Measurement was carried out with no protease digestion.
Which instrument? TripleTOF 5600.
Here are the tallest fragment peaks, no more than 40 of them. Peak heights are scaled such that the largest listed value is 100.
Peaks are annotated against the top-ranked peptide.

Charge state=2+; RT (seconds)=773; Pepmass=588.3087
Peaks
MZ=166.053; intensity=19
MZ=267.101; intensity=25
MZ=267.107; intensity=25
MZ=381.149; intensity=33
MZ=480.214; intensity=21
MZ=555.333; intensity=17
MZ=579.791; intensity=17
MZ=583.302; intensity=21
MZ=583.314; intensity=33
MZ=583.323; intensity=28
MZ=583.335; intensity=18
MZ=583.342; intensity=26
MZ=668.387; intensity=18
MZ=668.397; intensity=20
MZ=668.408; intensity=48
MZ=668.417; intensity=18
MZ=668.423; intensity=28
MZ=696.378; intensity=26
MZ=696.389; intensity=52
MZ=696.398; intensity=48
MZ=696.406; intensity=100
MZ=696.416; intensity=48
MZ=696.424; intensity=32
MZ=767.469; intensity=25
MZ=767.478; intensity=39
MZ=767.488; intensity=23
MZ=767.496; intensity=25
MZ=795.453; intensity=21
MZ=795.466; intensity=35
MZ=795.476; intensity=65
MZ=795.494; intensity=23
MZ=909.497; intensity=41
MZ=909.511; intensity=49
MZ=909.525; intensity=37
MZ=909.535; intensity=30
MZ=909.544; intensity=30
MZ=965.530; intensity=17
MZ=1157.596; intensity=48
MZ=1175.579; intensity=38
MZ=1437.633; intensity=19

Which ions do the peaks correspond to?
166.053 y1 +M[Oxidation], 267.101 y2 +T, 381.149 y3 +N, 480.214 y4 +V, 583.323 b5, 696.406 b6 +I, 795.476 b7 +V, 909.511 b8 +N, 668.408 a6, 767.478 a7, 579.791 parent-NH3^2+

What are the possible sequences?
RESPLIVNTM[Oxidation]
Certainty: very high

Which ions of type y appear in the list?
y1, y2, y3 and y4.

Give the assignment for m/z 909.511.
Ion: b8. m/z: 909.511. Corresponds to the first 8 residues (RESPLIVN), charge 1+.